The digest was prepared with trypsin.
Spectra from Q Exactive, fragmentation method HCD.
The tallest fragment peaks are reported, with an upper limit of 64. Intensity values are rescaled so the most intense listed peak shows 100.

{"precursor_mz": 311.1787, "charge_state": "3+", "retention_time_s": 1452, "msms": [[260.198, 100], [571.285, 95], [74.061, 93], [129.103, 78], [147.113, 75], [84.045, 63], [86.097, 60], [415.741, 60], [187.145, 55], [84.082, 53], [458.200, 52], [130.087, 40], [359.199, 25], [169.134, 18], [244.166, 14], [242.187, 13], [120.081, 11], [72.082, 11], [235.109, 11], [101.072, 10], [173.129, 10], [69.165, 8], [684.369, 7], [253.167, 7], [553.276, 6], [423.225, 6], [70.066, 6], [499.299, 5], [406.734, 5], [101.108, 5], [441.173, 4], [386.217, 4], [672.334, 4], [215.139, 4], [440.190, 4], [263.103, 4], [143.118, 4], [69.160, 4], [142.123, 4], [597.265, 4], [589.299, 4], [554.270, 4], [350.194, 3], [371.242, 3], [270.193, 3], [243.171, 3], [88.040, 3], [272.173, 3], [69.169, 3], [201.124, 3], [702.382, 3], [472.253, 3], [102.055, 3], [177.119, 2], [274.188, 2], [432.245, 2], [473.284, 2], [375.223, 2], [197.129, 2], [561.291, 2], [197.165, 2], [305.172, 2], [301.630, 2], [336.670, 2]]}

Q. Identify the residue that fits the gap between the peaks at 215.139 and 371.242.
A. The residue matching the gap of 156.103 is arginine (R), residue mass 156.101.

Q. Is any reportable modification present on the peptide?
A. Nope.

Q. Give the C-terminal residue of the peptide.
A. Lysine, i.e. K.

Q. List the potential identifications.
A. TLREGDLK
Confidence: 0.99

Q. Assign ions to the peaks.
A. y1(2+) at 74.061, immonium E-H2O at 84.045, immonium K-NH3 at 84.082, immonium L/I at 86.097, immonium D at 88.040, immonium K at 101.108, immonium E at 102.055, y1-H2O at 129.103, y1-NH3 at 130.087, y1 at 147.113, b3-H2O(2+) at 177.119, a2 at 187.145, b2-H2O at 197.129, b2 at 215.139, y2-H2O at 242.187, y2-NH3 at 243.171, y2 at 260.198, int. LR at 270.193, parent-H2O(3+) at 305.172, b6(2+) at 336.670, y6-H2O(2+) at 350.194, y6(2+) at 359.199, b3 at 371.242, y3 at 375.223, y7-H2O(2+) at 406.734, y7(2+) at 415.741, y4 at 432.245, int. REGD at 458.200, y5 at 561.291, b6 at 672.334

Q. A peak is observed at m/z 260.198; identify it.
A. m/z 260.198 is identified as y2, representing the last 2 residues (LK), charge 1+.

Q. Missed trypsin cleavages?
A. 1 missed: after R3.

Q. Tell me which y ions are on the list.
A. y1, y2, y3, y4, y5, y6 and y7.

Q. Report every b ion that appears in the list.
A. b2, b3 and b6.